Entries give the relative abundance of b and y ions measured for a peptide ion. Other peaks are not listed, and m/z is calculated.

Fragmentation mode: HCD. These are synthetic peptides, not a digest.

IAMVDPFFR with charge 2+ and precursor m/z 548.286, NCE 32
175.119 : 40 <y(1)>
185.128 : 210 <b(2)>
283.658 : 10 <y(4)++>
316.169 : 100 <b(3)>
322.187 : 10 <y(2)>
415.237 : 10 <b(4)>
530.264 : 30 <b(5)>
566.309 : 1000 <y(4)>
681.336 : 130 <y(5)>
780.404 : 110 <y(6)>
911.444 : 210 <y(7)>
982.482 : 140 <y(8)>

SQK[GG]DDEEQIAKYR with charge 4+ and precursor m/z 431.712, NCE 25
175.119 : 50 <y(1)>
216.098 : 490 <b(2)>
229.622 : 150 <b(3)++>
269.161 : 90 <y(4)++>
287.135 : 90 <b(4)++>
325.703 : 100 <y(5)++>
338.182 : 180 <y(2)>
344.648 : 60 <b(5)++>
384.528 : 50 <y(9)+++>
389.732 : 260 <y(6)++>
454.253 : 730 <y(7)++>
458.236 : 80 <b(3)>
466.277 : 200 <y(3)>
503.583 : 1000 <y(11)+++>
518.775 : 770 <y(8)++>
537.314 : 200 <y(4)>
576.288 : 680 <y(9)++>
633.802 : 780 <y(10)++>
650.398 : 250 <y(5)>
688.290 : 50 <b(5)>
778.457 : 60 <y(6)>

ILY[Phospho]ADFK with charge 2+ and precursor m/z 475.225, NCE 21
147.113 : 30 <y(1)>
227.175 : 310 <b(2)>
294.181 : 500 <y(2)>
409.208 : 10 <y(3)>
418.683 : 110 <y(6)++>
470.205 : 70 <b(3)>
480.245 : 60 <y(4)>
541.242 : 20 <b(4)>
656.269 : 380 <b(5)>
723.275 : 1000 <y(5)>
803.338 : 10 <b(6)>
836.359 : 480 <y(6)>